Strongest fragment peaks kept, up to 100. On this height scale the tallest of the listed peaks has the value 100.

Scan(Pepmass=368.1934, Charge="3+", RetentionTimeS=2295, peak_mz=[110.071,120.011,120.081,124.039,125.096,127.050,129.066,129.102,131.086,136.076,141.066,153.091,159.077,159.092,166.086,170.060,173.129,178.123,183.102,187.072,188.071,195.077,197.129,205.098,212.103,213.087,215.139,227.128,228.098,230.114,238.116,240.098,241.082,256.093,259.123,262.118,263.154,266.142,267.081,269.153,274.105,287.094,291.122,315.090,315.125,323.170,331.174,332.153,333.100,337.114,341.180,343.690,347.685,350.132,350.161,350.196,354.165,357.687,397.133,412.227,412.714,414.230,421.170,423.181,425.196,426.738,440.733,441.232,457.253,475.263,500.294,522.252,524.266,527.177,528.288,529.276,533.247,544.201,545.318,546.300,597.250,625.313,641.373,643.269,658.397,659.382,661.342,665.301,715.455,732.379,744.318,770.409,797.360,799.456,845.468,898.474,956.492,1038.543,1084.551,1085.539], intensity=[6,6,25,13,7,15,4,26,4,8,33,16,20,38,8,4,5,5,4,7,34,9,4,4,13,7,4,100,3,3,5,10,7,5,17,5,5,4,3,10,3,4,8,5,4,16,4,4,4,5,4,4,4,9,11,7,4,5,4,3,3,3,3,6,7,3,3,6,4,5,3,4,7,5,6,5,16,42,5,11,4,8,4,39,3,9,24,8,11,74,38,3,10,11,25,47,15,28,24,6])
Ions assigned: y1 +W at 205.098 | y2 +G at 262.118 | y4 +RD at 533.247 | y5 +K at 661.342 | y5 2+ at 331.174 | y6 +A at 732.379 | y7 +L at 845.468 | b8 at 898.474 | y6-H2O 2+ at 357.687 | y7-H2O 2+ at 414.230 | y8-H2O at 956.492 | b2-H2O at 240.098 | b2-NH3 at 241.082 | b3-NH3 at 354.165 | b7-H2O 2+ at 412.227 | b7-NH3 2+ at 412.714 | b8-H2O 2+ at 440.733 | b8-NH3 2+ at 441.232 | a2 at 230.114 | int KRDG at 457.253 | imm W at 159.092
ID: QELAKRDGW - 99%
Modified residues: none | Elemental formula: C48H75N15O15 | Error: +1.5 ppm | Matched intensity: 26% | Cleavages seen: 6 of 8 | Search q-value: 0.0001 | Protein match: Serine dehydratase-like (SDSL, Q96GA7) | Location: 128-136 | Species: Homo sapiens | Order not fixed by the main ion series: Q1-E2, R6-D7

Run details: Derived from Homo sapiens. The peptides were not produced by a protease digestion step. Acquired on Orbitrap Ascend.